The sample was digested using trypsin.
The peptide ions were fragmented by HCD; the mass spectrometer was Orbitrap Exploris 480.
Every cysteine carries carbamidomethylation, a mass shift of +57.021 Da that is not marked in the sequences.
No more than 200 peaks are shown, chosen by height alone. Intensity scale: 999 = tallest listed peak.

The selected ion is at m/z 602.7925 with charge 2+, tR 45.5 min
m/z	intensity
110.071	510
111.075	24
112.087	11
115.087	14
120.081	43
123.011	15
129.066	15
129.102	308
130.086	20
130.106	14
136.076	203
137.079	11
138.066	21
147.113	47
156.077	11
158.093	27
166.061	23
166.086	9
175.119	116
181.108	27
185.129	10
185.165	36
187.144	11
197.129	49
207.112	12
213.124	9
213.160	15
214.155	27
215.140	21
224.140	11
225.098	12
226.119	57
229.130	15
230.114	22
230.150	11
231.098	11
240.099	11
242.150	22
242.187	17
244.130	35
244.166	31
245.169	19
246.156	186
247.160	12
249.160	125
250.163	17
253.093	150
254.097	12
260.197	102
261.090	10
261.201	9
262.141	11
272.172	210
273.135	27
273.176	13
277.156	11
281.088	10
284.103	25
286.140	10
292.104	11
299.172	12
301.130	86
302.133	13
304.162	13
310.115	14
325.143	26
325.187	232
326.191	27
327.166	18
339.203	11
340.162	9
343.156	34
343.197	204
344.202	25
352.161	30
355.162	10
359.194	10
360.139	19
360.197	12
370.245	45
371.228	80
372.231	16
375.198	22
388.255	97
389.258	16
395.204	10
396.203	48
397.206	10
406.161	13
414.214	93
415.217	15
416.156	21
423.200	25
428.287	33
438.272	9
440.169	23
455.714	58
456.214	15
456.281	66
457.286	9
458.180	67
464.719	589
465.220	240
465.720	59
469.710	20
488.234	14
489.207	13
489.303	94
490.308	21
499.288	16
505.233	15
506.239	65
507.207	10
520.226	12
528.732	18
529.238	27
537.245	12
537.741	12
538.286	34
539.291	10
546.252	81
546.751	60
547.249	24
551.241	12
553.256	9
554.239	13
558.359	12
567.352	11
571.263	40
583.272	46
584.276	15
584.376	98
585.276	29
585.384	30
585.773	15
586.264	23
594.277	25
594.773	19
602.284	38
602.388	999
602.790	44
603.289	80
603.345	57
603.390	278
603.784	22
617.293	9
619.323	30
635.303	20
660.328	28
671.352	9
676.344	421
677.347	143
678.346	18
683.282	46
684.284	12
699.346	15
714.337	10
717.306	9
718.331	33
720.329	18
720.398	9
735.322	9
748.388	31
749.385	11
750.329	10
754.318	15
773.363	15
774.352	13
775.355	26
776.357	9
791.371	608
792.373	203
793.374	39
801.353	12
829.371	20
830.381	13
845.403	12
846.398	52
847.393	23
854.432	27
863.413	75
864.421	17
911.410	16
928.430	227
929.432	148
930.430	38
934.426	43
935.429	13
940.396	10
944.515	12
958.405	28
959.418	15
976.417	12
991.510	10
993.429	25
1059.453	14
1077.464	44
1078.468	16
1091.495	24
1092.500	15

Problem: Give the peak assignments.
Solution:
* 791.371 = y(7)
* 464.719 = y(8)^2
* 110.071 = imm. H
* 676.344 = y(6)
* 465.220 = y(8)^2 13C
* 928.430 = y(8)
* 792.373 = y(7) 13C
* 136.076 = imm. Y
* 246.156 = y(2)
* 253.093 = int HD
* 929.432 = y(8) 13C
* 677.347 = y(6) 13C
* 249.160 = a(2)
* 175.119 = y(1)
* 414.214 = b(3)
* 301.130 = int YH
* 546.252 = y(9)^2
* 506.239 = y(4)
* 546.751 = y(9)^2 13C
* 465.720 = y(8)^2 13C2
* 455.714 = y(8)-H2O^2
* 396.203 = b(3)-H2O
* 602.790 = prec^2
* 793.374 = y(7) 13C2
* 930.430 = y(8) 13C2
* 619.323 = y(5)
* 273.135 = int YH-CO
* 158.093 = y(1)-NH3
* 529.238 = b(4)
* 594.277 = prec-NH3^2
* 423.200 = int HDGL
* 111.075 = imm. H 13C
* 547.249 = y(9)^2 13C2
* 1091.495 = y(9)
* 586.264 = b(5)
* 375.198 = y(3)
* 416.156 = int YHD
* 594.773 = prec-NH3^2 13C
* 678.346 = y(6) 13C2
* 250.163 = a(2) 13C
* 911.410 = y(8)-NH3
* 1092.500 = y(9) 13C
* 229.130 = y(2)-NH3
* 415.217 = b(3) 13C
* 699.346 = b(6)
* 456.214 = y(8)-H2O^2 13C
* 773.363 = y(7)-H2O
* 310.115 = int HDG
* 489.207 = y(4)-NH3
* 774.352 = y(7)-NH3
* 302.133 = int YH 13C
* 254.097 = int HD 13C
* 225.098 = int HD-CO
* 537.245 = y(9)-H2O^2
* 247.160 = y(2) 13C
* 137.079 = imm. Y 13C
* 277.156 = b(2)
* 112.087 = imm. R-NH3
* 286.140 = int DGL
* 261.090 = int ME
* 397.206 = b(3)-H2O 13C
* 671.352 = a(6)

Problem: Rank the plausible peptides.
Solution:
1) LYHDGLMEAR: confident, 99%

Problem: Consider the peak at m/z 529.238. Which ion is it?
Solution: Peak m/z 529.238 -> b(4): the first 4 residues (LYHD), charge 1+.

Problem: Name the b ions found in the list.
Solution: b2, b3, b4, b5 and b6.